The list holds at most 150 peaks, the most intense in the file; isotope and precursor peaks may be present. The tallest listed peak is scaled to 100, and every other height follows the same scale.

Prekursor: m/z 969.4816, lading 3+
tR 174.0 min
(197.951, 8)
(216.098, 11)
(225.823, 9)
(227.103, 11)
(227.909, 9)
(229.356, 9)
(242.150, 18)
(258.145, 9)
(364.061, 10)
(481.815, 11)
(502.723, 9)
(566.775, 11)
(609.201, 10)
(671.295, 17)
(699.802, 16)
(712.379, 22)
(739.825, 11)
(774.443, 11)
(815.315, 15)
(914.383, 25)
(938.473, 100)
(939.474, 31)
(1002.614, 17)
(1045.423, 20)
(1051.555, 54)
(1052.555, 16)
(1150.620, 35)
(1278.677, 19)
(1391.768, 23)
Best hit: NPDSESGQVMVNTGVLQVIPEGYGFLR
Conf.: fairly high, 90%
Other candidates: none
Mods: none
Molecular formula: C127H200N34O42S
Mass error: -1.7 ppm
Matched intensity: 72%
Bond coverage: 9 of 26
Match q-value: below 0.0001
From protein: Transcription termination factor Rho (rho, Q8KFQ8)
Protein positions: 54-80
Neutral mass: 2905.423 Da
Stretches of unproven order: N1-Q8, V11-V15, P20-E21, G22-R27
Assigned peaks: 216.098 internal NT, 227.103 internal PE, 242.150 internal LQ, 258.145 internal TGV, 712.379 y6, 815.315 b8, 914.383 b9, 938.473 y8, 939.474 y8 isotope, 1045.423 b10, 1051.555 y9, 1052.555 y9 isotope, 1150.620 y10, 1278.677 y11, 1391.768 y12

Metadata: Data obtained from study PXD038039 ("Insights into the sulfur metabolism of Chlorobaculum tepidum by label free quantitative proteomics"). The sample comes from Chlorobaculum tepidum TLS. Experimental condition: material: whole cell lysate; time: 40 hours post incubation. Proteolysis was carried out with trypsin. Spectra were acquired by HCD fragmentation.